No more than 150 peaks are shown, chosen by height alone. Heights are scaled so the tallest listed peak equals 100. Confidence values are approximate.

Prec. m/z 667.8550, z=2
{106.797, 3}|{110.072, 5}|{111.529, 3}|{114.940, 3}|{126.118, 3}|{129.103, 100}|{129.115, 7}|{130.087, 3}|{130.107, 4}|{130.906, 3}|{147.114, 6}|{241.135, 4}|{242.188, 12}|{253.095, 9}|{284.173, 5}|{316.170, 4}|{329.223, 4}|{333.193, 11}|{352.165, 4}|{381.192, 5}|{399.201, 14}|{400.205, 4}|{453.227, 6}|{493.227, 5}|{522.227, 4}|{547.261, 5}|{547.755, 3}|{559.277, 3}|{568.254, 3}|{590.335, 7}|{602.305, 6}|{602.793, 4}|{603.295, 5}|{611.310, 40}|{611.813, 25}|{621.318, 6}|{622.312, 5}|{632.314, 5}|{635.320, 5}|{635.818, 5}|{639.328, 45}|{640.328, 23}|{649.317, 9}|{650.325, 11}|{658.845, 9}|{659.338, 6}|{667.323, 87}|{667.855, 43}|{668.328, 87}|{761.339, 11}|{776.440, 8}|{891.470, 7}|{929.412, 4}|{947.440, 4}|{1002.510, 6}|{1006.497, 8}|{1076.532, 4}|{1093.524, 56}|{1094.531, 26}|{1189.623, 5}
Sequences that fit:
#1 IKSDDSVKEWK	almost certain
PTMs: none | Formula: C59H95N15O20 | Matched intensity: 50% | Backbone bonds with an ion: 8 of 10 | Source protein: nitrite reductase (cytochrome; ammonia-forming) (C3Y92_17155, A0A4P6HQ15) | Precursor neutral mass: 1333.695 Da
Marked peaks: {"129.103": "y1-H2O", "130.087": "y1-NH3", "130.107": "y1-H2O iso1", "147.114": "y1", "242.188": "b2", "316.170": "y2-NH3", "329.223": "b3", "333.193": "y2", "547.261": "y9^2+", "559.277": "b5", "590.335": "y4", "602.305": "y10-H2O^2+", "602.793": "y10-NH3^2+", "603.295": "y10-NH3^2+ iso1", "611.310": "y10^2+", "611.813": "y10^2+ iso1", "658.845": "precursor-H2O^2+", "659.338": "precursor-NH3^2+", "667.855": "precursor^2+", "776.440": "y6", "891.470": "y7", "1002.510": "b9", "1006.497": "y8", "1093.524": "y9", "1094.531": "y9 iso1"}

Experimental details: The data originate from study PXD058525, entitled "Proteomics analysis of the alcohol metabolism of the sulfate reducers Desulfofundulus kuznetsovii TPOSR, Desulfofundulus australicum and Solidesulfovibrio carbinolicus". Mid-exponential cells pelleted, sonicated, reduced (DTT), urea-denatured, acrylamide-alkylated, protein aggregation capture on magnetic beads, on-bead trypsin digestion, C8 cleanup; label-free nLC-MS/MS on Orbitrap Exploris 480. The sample: material: cells; genotype: wild type; treatment: electron donor: ethanol; dose: 20 mM; medium: sulfate basal medium with cobalt and vitamin B12; time: mid-exponential phase. Proteins were cut into peptides with trypsin. The spectra come from Orbitrap Exploris 480, and fragmentation was by HCD.